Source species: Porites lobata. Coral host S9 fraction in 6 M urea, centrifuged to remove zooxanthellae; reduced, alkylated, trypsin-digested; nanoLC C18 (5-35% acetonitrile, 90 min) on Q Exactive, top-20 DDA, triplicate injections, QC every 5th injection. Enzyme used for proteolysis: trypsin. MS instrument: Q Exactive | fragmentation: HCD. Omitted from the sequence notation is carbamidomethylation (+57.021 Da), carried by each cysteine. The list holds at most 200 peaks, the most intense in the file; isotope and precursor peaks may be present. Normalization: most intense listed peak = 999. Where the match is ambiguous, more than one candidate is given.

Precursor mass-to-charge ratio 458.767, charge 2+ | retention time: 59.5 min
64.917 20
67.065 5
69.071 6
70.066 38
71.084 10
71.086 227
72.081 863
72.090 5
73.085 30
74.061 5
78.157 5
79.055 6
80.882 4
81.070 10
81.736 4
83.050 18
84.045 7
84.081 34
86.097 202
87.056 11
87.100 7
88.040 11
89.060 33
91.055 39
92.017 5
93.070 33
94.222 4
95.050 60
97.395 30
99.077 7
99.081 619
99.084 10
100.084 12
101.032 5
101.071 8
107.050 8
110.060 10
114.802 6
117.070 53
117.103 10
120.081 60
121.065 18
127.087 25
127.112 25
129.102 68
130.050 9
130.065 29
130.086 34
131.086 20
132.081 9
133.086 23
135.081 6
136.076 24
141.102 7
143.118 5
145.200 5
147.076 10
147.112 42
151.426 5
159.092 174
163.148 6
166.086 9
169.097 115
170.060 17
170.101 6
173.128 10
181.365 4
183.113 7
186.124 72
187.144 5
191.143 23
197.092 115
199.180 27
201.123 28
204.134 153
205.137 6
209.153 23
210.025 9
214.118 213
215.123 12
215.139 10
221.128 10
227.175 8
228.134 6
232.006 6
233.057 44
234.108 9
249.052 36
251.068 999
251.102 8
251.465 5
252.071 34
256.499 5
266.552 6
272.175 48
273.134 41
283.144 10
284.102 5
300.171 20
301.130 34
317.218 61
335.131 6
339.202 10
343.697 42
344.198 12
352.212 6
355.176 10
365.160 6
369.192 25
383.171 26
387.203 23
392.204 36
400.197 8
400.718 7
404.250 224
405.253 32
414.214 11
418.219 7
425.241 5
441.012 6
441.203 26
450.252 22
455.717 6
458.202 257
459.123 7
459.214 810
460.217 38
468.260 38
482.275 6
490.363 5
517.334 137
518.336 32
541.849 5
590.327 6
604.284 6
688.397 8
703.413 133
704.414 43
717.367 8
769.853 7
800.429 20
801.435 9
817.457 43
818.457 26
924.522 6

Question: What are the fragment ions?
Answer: 147.11: y1, 204.13: y2, 317.22: y3, 404.25: y4, 517.33: y5, 703.41: y6, 352.21: y6++, 817.46: y7, 214.12: b2, 400.20: b3, 129.10: y1-H2O, 130.09: y1-NH3, 343.70: y6-NH3++, 800.43: y7-NH3, 400.72: y7-NH3++, 197.09: b2-NH3, 383.17: b3-NH3, 186.12: a2, 450.25: precursor-NH3++, 173.13: internal-IS-CO, 183.11: internal-IS-H2O, 201.12: internal-IS, 272.18: internal-WI-CO, 273.13: internal-NW-CO, 300.17: internal-WI, 301.13: internal-NW, 369.19: internal-WIS-H2O, 387.20: internal-WIS, 414.21: internal-NWI, 72.08: immonium V, 84.08: immonium K-NH3, 86.10: immonium L/I, 87.06: immonium N, 159.09: immonium W, 73.09: immonium V 13C, 87.10: immonium L/I 13C, 205.14: y2 13C, 215.12: b2 13C, 344.20: y6-NH3++ 13C, 405.25: y4 13C, 518.34: y5 13C, 704.41: y6 13C, 801.44: y7-NH3 13C, 818.46: y7 13C

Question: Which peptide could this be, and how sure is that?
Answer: VNWISLGK
ID confidence: 99%

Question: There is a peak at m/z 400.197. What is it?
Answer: m/z 400.197 represents b3, namely the first 3 residues (VNW), charge 1+.

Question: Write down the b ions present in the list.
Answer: b2 and b3.